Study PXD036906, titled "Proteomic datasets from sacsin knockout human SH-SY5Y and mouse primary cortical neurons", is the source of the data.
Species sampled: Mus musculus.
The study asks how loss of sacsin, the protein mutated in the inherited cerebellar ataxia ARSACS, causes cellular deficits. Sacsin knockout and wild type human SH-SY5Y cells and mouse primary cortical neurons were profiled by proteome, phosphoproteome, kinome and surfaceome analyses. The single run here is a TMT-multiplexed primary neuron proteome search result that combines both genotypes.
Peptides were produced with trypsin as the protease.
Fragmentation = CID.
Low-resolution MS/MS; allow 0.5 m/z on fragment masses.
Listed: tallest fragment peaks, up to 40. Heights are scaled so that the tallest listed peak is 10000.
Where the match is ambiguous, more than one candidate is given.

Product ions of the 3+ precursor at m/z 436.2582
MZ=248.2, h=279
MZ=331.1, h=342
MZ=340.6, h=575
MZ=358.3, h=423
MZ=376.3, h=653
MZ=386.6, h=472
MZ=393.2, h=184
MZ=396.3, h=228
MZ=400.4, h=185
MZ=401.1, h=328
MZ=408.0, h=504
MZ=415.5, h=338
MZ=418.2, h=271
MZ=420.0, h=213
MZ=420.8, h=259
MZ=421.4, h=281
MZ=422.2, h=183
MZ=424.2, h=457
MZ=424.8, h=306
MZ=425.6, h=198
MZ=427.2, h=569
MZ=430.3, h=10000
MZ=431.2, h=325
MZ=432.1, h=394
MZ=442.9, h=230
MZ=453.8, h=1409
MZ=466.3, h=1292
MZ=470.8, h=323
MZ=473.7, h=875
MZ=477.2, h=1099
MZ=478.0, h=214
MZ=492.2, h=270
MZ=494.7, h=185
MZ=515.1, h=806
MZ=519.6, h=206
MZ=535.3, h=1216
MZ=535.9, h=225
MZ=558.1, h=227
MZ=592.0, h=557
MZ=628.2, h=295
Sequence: [+229.1629]-STPLSDTK[+229.1629] [0.99]
Elemental formula: C51[13C]8H101N11[15N]2O19 | Precursor mass error: -1.4 ppm | Source protein: Microtubule-associated protein 1B (Map1b, P14873) | Location: 740-747 | Organism: Mus musculus | Observed mass: 1305.753 Da
Peak identities: 376.3 y1, 418.2 b2, 430.3 prec-18^3, 466.3 b7^2, 477.2 y2, 515.1 b3, 628.2 b4